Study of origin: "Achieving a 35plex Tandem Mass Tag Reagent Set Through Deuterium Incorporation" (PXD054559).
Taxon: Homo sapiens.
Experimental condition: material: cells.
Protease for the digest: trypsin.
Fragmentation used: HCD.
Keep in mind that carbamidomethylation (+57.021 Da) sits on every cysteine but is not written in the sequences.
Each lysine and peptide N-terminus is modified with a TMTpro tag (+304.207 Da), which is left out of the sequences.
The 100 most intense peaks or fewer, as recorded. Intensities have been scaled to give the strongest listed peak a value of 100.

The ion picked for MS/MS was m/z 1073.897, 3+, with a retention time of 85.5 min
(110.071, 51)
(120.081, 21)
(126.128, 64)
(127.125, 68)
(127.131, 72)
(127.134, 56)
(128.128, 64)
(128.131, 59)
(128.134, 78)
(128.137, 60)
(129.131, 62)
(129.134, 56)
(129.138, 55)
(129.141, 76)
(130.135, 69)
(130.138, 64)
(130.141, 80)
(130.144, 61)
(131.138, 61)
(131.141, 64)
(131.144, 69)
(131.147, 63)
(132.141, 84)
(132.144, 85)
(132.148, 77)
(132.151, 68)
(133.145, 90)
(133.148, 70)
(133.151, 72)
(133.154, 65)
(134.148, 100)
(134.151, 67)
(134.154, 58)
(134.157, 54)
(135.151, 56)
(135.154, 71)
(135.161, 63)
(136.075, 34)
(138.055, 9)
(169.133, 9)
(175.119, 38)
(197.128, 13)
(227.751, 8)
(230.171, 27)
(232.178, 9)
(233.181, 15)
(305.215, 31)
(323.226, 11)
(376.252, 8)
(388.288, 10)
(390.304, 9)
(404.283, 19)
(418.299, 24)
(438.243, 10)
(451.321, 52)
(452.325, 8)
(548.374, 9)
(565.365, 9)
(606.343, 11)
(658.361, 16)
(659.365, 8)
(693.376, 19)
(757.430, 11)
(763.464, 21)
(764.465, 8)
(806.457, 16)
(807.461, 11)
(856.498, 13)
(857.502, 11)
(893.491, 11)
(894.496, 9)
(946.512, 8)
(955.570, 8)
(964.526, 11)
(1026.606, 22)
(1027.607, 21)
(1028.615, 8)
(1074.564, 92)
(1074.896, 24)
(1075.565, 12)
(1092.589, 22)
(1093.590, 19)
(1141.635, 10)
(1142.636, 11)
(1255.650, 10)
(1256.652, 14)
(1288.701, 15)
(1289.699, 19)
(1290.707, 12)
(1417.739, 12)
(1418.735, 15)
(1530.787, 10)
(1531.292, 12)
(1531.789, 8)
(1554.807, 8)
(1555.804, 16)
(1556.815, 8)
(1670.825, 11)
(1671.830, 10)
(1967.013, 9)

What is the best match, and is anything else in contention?
VSDSISAQYPVVDHEFDAVVVGAGGAGLR, probability 0.90

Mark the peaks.
110.071 = H immonium | 120.081 = F immonium | 126.128 = reporter ion | 127.125 = reporter ion | 127.131 = reporter ion | 127.134 = reporter ion | 128.128 = reporter ion | 128.131 = reporter ion | 128.134 = reporter ion | 128.137 = reporter ion | 129.131 = reporter ion | 129.134 = reporter ion | 129.138 = reporter ion | 129.141 = reporter ion | 130.135 = reporter ion | 130.138 = reporter ion | 130.141 = reporter ion | 130.144 = reporter ion | 131.138 = reporter ion | 131.141 = reporter ion | 131.144 = reporter ion | 131.147 = reporter ion | 132.141 = reporter ion | 132.144 = reporter ion | 132.148 = reporter ion | 132.151 = reporter ion | 133.145 = reporter ion | 133.148 = reporter ion | 133.151 = reporter ion | 133.154 = reporter ion | 134.148 = reporter ion | 134.151 = reporter ion | 134.154 = reporter ion | 134.157 = reporter ion | 135.151 = reporter ion | 135.154 = reporter ion | 135.161 = reporter ion | 136.075 = Y immonium | 175.119 = y1+ | 305.215 = intact tag | 404.283 = b1+ | 606.343 = b3+ | 658.361 = y8+ | 659.365 = y8+ isotope | 693.376 = b4+ | 757.430 = y9+ | 806.457 = b5+ | 807.461 = b5+ isotope | 856.498 = y10+ | 857.502 = y10+ isotope | 893.491 = b6+ | 894.496 = b6+ isotope | 946.512 = b7-H2O+ | 955.570 = y11+ | 964.526 = b7+ | 1026.606 = y12+ | 1027.607 = y12+ isotope | 1028.615 = y12+ 2nd isotope | 1092.589 = b8+ | 1093.590 = b8+ isotope | 1141.635 = y13+ | 1142.636 = y13+ isotope | 1255.650 = b9+ | 1256.652 = b9+ isotope | 1288.701 = y14+ | 1289.699 = y14+ isotope | 1290.707 = y14+ 2nd isotope | 1417.739 = y15+ | 1418.735 = y15+ isotope | 1554.807 = y16+

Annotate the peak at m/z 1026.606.
Identity of m/z 1026.606: y12+ - the last 12 residues (AVVVGAGGAGLR), charge 1+.

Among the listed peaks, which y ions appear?
y1, y8, y9, y10, y11, y12, y13, y14, y15 and y16.